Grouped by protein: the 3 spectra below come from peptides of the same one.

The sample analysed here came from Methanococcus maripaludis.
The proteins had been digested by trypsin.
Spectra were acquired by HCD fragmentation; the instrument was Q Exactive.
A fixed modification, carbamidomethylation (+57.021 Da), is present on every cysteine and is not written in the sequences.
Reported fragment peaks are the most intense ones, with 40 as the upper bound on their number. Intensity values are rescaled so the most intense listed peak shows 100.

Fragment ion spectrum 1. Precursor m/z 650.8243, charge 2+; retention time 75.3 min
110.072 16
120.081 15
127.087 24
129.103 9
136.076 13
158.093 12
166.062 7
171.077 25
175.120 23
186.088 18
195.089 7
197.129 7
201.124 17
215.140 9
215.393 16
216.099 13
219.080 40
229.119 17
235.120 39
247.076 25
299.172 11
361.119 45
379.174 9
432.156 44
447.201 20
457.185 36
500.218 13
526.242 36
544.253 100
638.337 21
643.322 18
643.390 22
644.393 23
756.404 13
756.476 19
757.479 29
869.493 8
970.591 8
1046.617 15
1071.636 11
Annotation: [(544.253, "y5"), (361.119, "b3"), (432.156, "b4"), (219.080, "a2"), (235.120, "internal-PH"), (526.242, "y5-H2O"), (247.076, "b2"), (447.201, "y4"), (643.322, "y6"), (186.088, "internal-NA"), (110.072, "imm. H"), (120.081, "imm. F"), (756.404, "y7"), (158.093, "internal-NA-CO"), (299.172, "internal-NAI"), (379.174, "internal-PHGS"), (869.493, "y8"), (197.129, "internal-VP"), (195.089, "internal-HG")]
Sequence: DMNAIIVPHGSF
Estimated probability: 0.99

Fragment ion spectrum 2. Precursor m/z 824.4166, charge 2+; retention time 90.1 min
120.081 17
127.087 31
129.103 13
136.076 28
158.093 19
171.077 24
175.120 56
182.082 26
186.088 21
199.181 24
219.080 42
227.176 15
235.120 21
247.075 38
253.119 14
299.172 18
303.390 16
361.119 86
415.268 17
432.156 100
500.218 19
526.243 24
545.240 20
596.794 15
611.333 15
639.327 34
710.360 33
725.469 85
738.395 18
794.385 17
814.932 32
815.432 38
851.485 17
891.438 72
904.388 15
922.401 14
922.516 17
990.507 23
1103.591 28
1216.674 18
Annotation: [(432.156, "b4"), (361.119, "b3"), (891.438, "y8"), (219.080, "a2"), (247.075, "b2"), (639.327, "internal-PHGSFI"), (1103.591, "y10"), (136.076, "imm. Y"), (182.082, "y1"), (526.243, "internal-PHGSF"), (199.181, "internal-II-CO"), (990.507, "y9"), (235.120, "internal-PH"), (186.088, "internal-NA"), (545.240, "b5"), (158.093, "internal-NA-CO"), (1216.674, "y11"), (299.172, "internal-NAI"), (120.081, "imm. F"), (794.385, "y7"), (227.176, "internal-II"), (253.119, "y2")]
Sequence: DMNAIIVPHGSFIAY
Estimated probability: 0.99

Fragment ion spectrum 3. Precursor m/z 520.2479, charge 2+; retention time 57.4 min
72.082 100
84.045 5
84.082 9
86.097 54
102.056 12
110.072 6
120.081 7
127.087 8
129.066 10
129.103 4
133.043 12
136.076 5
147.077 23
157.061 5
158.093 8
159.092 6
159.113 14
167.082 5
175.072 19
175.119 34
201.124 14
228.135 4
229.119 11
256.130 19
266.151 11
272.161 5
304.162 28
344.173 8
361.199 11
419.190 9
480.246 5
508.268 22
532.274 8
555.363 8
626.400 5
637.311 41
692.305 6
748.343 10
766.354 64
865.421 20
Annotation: [(72.082, "imm. V"), (766.354, "y5"), (637.311, "y4"), (175.119, "y1"), (147.077, "a2"), (508.268, "y3"), (865.421, "y6"), (175.072, "b2"), (256.130, "b3-H2O"), (201.124, "internal-VE-CO"), (102.056, "imm. E"), (229.119, "internal-VE"), (361.199, "y2"), (748.343, "y5-H2O"), (158.093, "y1-NH3"), (344.173, "y2-NH3"), (120.081, "imm. F"), (159.092, "imm. W"), (157.061, "b2-H2O"), (84.045, "imm. E-H2O")]
Sequence: SSVEEFWR
Estimated probability: 0.99

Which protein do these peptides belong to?
5-formaminoimidazole-4-carboxamide-1-(beta)-D-ribofuranosyl 5'-monophosphate synthetase (purP, Q6LXH8).

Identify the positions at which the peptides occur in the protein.
DMNAIIVPHGSF (84-95), DMNAIIVPHGSFIAY (84-98), SSVEEFWR (170-177).

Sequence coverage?
23/361 residues (6%).